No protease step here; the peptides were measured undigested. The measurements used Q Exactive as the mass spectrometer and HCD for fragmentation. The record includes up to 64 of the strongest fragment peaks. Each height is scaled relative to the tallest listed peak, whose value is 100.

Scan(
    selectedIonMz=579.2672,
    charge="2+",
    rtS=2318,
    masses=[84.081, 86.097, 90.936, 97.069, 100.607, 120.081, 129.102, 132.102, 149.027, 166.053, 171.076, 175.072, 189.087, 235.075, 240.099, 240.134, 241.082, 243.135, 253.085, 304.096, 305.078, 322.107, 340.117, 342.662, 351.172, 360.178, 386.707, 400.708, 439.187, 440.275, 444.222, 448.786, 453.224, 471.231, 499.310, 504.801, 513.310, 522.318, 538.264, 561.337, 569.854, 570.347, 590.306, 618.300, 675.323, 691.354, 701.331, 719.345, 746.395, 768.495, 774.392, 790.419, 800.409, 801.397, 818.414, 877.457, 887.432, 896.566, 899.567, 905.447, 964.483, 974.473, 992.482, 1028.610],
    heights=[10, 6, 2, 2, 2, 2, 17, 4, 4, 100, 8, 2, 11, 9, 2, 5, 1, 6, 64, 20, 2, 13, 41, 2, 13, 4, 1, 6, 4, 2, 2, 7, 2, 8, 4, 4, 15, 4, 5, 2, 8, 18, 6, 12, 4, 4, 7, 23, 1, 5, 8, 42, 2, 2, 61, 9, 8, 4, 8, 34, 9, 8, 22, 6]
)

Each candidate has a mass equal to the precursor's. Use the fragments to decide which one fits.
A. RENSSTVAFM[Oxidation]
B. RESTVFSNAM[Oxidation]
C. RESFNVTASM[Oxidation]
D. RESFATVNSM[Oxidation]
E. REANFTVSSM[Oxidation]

E, i.e. REANFTVSSM[Oxidation].

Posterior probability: 99%
Fragment ions: 120.081 is immonium F; 166.053 is y(1)+; 175.072 is internal SS; 189.087 is y(2)-CH4SO+; 235.075 is y(2)-H2O+; 253.085 is y(2)+; 322.107 is y(3)-H2O+; 340.117 is y(3)+; 351.172 is b(6)-H2O++; 360.178 is b(6)++; 400.708 is b(7)-H2O++; 439.187 is y(4)+; 444.222 is b(8)-H2O++; 453.224 is b(8)++; 471.231 is b(4)+; 590.306 is a(5)+; 618.300 is b(5)+; 691.354 is a(6)+; 701.331 is b(6)-H2O+; 719.345 is b(6)+; 790.419 is a(7)+; 800.409 is b(7)-H2O+; 801.397 is b(7)-NH3+; 818.414 is b(7)+; 877.457 is a(8)+; 887.432 is b(8)-H2O+; 905.447 is b(8)+; 964.483 is a(9)+; 974.473 is b(9)-H2O+; 992.482 is b(9)+